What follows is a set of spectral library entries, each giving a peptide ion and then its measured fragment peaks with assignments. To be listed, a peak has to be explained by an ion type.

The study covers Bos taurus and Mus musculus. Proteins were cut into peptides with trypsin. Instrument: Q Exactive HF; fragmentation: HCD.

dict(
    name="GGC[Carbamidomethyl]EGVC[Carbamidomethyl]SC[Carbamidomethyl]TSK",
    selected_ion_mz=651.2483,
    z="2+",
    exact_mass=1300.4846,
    peaks=[
    (115.050, 15, "b2"),
    (133.043, 100, "Imm-C(cam)"),
    (147.113, 24, "y1"),
    (234.143, 22, "y2"),
    (247.086, 22, "a3"),
    (275.079, 73, "b3"),
    (290.081, 32, "int. C[Carbamidomethyl]E"),
    (335.193, 17, "y3"),
    (347.101, 22, "int. GC[Carbamidomethyl]E"),
    (495.223, 21, "y4"),
    (582.256, 43, "y5"),
    (742.285, 96, "y6"),
    (841.346, 16, "y7"),
    (898.380, 84, "y8"),
    (1009.399, 17, "y9-H2O"),
    (1027.425, 28, "y9")
]
)
Certainty: 0.99

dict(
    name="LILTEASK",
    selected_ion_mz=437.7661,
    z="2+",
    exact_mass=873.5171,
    peaks=[
    (74.061, 1, "Imm-T"),
    (84.045, 1, "Imm-E-H2O"),
    (84.081, 5, "Imm-K-NH3"),
    (86.097, 100, "Imm-L/I"),
    (102.055, 2, "Imm-E"),
    (129.103, 10, "y1-H2O"),
    (130.086, 4, "y1-NH3"),
    (147.113, 8, "y1"),
    (159.077, 1, "int. AS"),
    (187.144, 4, "int. LT-CO"),
    (197.129, 5, "int. LT-H2O"),
    (199.181, 69, "a2"),
    (201.088, 1, "int. EA"),
    (215.139, 7, "int. LT"),
    (216.135, 4, "y2-H2O"),
    (227.176, 15, "b2"),
    (231.096, 3, "int. TE"),
    (234.145, 14, "y2"),
    (302.134, 4, "int. TEA"),
    (305.183, 14, "y3"),
    (326.171, 5, "int. LTE-H2O"),
    (344.182, 3, "int. LTE"),
    (389.166, 1, "int. TEAS"),
    (415.219, 2, "int. LTEA"),
    (416.215, 4, "y4-H2O"),
    (434.227, 7, "y4"),
    (535.274, 9, "y5"),
    (630.350, 2, "y6-H2O"),
    (648.357, 17, "y6"),
    (761.441, 1, "y7")
]
)
Certainty: 0.99

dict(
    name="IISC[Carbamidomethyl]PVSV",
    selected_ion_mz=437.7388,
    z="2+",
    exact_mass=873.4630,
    peaks=[
    (70.066, 43, "Imm-P"),
    (72.081, 52, "Imm-V"),
    (86.097, 100, "Imm-L/I"),
    (118.086, 42, "y1"),
    (133.043, 8, "Imm-C(cam)"),
    (169.134, 45, "int. PV-CO"),
    (187.108, 14, "y2-H2O"),
    (197.128, 20, "int. PV"),
    (199.181, 51, "a2"),
    (201.123, 9, "int. IS"),
    (205.118, 78, "y2"),
    (227.176, 30, "b2"),
    (248.070, 23, "int. SC[Carbamidomethyl]"),
    (266.150, 7, "int. PVS-H2O"),
    (284.160, 21, "int. PVS"),
    (296.197, 3, "b3-H2O"),
    (314.207, 8, "b3"),
    (343.144, 8, "int. ISC[Carbamidomethyl]-H2O"),
    (345.121, 3, "int. SC[Carbamidomethyl]P"),
    (357.158, 10, "int. C[Carbamidomethyl]PV"),
    (361.155, 4, "int. ISC[Carbamidomethyl]"),
    (383.226, 7, "y4-H2O"),
    (401.237, 7, "y4"),
    (444.189, 5, "int. SC[Carbamidomethyl]PV"),
    (456.227, 11, "b4-H2O"),
    (474.237, 10, "b4")
]
)
Certainty: 0.95

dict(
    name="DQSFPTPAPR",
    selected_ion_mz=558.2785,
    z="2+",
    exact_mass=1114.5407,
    peaks=[
    (101.072, 6, "Imm-Q"),
    (120.081, 9, "Imm-F"),
    (175.119, 14, "y1"),
    (216.097, 7, "a2"),
    (226.082, 10, "b2-H2O"),
    (227.067, 14, "b2-NH3"),
    (244.093, 50, "b2"),
    (255.145, 13, "y2-NH3"),
    (270.144, 13, "int. TPA"),
    (272.171, 9, "y2"),
    (313.115, 61, "b3-H2O"),
    (331.125, 20, "b3"),
    (423.235, 6, "y4-NH3"),
    (440.263, 16, "y4"),
    (620.352, 16, "y6-H2O"),
    (638.362, 100, "y6"),
    (785.434, 13, "y7"),
    (872.459, 32, "y8")
]
)
Certainty: 0.99

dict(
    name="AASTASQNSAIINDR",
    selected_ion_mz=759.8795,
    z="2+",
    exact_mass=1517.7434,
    peaks=[
    (115.087, 10, "a2"),
    (143.081, 30, "b2"),
    (145.097, 5, "int. TA-CO"),
    (158.092, 5, "y1-NH3"),
    (159.076, 6, "int. AS"),
    (161.091, 6, "int. ST-CO"),
    (171.076, 18, "int. ST-H2O"),
    (173.092, 6, "int. TA"),
    (175.119, 48, "y1"),
    (189.086, 6, "int. ST"),
    (212.103, 10, "b3-H2O"),
    (216.099, 7, "int. SQ"),
    (230.112, 13, "b3"),
    (273.120, 5, "y2-NH3"),
    (287.134, 5, "int. ASQ"),
    (290.145, 7, "y2"),
    (313.149, 26, "b4-H2O"),
    (330.139, 4, "int. SQN"),
    (331.162, 9, "b4"),
    (374.203, 5, "a5"),
    (384.189, 9, "b5-H2O"),
    (387.164, 6, "y3-NH3"),
    (402.198, 4, "b5"),
    (404.189, 33, "y3"),
    (500.245, 6, "y4-NH3"),
    (517.272, 47, "y4"),
    (630.358, 25, "y5"),
    (701.391, 29, "y6"),
    (788.425, 31, "y7"),
    (885.443, 10, "y8-NH3"),
    (902.466, 58, "y8"),
    (1012.520, 5, "y9-H2O"),
    (1013.506, 17, "y9-NH3"),
    (1030.530, 27, "y9"),
    (1099.545, 7, "y10-H2O"),
    (1117.558, 100, "y10"),
    (1171.571, 6, "y11-NH3"),
    (1188.594, 40, "y11"),
    (1289.642, 6, "y12"),
    (1376.664, 4, "y13")
]
)
Certainty: 0.99

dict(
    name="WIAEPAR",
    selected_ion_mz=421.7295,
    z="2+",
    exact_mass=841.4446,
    peaks=[
    (70.066, 15, "Imm-P"),
    (86.097, 29, "Imm-L/I"),
    (102.055, 4, "Imm-E"),
    (158.094, 5, "y1-NH3"),
    (159.092, 70, "Imm-W"),
    (175.119, 53, "y1"),
    (229.130, 5, "y2-NH3"),
    (272.176, 100, "a2"),
    (326.183, 52, "y3-NH3"),
    (343.208, 75, "y3"),
    (454.238, 4, "y4-H2O"),
    (472.248, 8, "y4"),
    (543.288, 96, "y5"),
    (656.372, 20, "y6")
]
)
Certainty: 0.99